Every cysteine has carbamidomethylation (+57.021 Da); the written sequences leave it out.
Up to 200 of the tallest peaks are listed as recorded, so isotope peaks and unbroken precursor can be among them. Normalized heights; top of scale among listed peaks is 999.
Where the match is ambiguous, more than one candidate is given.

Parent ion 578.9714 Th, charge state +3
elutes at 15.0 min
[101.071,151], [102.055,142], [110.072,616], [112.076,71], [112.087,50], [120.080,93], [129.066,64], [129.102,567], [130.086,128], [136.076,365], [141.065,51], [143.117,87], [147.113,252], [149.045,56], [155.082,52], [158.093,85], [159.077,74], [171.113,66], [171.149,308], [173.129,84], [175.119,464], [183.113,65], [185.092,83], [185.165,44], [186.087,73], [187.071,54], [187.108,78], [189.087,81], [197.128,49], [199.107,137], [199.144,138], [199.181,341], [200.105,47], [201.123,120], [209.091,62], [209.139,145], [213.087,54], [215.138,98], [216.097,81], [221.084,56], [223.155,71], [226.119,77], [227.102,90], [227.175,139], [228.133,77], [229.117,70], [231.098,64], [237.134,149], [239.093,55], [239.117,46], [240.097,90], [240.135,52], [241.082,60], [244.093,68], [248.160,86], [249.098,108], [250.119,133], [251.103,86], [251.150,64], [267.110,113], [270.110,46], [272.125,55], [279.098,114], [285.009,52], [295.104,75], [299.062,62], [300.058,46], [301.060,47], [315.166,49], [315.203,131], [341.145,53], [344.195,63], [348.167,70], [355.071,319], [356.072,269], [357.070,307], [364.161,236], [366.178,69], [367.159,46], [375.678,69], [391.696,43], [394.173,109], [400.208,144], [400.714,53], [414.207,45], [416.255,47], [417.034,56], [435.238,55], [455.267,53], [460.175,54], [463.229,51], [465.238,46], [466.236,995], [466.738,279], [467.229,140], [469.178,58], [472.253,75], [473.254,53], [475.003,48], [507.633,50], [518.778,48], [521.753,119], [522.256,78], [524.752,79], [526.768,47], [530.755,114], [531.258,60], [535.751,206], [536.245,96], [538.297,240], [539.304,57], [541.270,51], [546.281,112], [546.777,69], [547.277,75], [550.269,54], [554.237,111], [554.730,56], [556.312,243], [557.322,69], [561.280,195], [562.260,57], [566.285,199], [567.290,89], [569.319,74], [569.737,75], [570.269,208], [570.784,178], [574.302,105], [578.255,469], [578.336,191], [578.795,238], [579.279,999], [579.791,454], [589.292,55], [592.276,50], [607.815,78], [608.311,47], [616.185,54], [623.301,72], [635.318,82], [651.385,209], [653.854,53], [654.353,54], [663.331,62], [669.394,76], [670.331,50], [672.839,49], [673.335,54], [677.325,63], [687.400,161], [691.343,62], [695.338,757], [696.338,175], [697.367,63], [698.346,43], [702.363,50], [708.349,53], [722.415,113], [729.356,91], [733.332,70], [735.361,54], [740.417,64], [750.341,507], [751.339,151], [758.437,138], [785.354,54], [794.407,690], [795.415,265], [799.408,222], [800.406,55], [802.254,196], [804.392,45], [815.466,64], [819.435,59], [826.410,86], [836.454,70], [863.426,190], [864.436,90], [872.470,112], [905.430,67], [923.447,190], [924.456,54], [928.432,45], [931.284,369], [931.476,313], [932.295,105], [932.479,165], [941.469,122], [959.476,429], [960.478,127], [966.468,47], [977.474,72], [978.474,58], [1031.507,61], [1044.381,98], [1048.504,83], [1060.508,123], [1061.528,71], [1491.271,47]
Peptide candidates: no reliable match
Neutral mass: 1733.892 Da

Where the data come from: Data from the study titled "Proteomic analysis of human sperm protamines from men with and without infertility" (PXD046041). Organism: Homo sapiens. Sample conditions: material: sperm; extract: acid-extracted protamines, gel bands of protamine 1 and 2. enzyme=trypsin. Instrument used: Orbitrap Fusion Lumos.